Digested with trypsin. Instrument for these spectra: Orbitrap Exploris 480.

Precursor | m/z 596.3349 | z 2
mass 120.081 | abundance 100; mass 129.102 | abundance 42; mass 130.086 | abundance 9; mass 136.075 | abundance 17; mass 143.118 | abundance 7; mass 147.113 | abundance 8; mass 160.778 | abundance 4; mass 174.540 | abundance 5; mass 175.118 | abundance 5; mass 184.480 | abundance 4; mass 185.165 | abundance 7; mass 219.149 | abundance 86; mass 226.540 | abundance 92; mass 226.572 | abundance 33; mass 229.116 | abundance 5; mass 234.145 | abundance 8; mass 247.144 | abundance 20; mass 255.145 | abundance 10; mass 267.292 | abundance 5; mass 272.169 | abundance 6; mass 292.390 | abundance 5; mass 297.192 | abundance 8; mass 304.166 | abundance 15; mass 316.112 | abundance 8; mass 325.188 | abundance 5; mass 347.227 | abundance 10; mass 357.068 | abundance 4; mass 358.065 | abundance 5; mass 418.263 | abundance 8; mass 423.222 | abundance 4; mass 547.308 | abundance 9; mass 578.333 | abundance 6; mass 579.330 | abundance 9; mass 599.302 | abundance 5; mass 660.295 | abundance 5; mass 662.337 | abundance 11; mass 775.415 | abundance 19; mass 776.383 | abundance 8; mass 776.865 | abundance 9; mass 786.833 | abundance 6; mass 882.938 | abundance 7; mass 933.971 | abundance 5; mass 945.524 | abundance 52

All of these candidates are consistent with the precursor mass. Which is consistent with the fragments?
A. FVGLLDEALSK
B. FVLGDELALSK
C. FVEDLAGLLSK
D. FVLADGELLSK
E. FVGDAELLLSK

Answer: A

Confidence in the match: 99%
Peak labels: immonium F = 120.08 | y1-H2O = 129.10 | y1-NH3 = 130.09 | y1 = 147.11 | a2 = 219.15 | LD internal = 229.12 | y2 = 234.15 | b2 = 247.14 | b3 = 304.17 | DEA internal = 316.11 | y3 = 347.23 | y4 = 418.26 | y5 = 547.31 | y6 = 662.34 | y7 = 775.42 | y9 = 945.52